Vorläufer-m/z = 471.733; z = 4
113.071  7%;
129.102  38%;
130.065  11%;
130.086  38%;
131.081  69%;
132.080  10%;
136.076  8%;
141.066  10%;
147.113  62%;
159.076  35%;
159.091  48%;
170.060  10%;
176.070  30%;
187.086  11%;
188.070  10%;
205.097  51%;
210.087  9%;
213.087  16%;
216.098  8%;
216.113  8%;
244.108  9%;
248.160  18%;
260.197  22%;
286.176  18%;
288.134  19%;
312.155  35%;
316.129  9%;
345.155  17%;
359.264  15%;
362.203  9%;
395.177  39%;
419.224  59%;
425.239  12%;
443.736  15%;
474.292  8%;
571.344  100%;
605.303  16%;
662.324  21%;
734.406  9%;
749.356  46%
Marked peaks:
y1 +K: 147.113
y2 +L: 260.197
y3 +V: 359.264
y4 +D: 474.292
y5 +P: 571.344
y5^2: 286.176
y6 +Y: 734.406
y1-H2O: 129.102
y1-NH3: 130.086
int(PDV): 312.155
int(PDVL): 425.239
imm(Y): 136.076
imm(W): 159.091
Possible peptides:
1. SGWGNTKSSGTSYPDVLK - highly likely, 90%
Molecular formula: C82H126N22O29
Calculated mass: 1882.9061 Da
Backbone bonds with an ion: 6 of 17
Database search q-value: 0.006

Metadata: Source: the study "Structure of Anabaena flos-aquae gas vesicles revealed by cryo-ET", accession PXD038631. Sample species: Dolichospermum flos-aquae 04-10. Conditions of this sample: material: purified gas vesicles; treatment: cross-linker BS3. Digestion: trypsin. For these measurements the instrument was Q Exactive HF and fragmentation was done by HCD.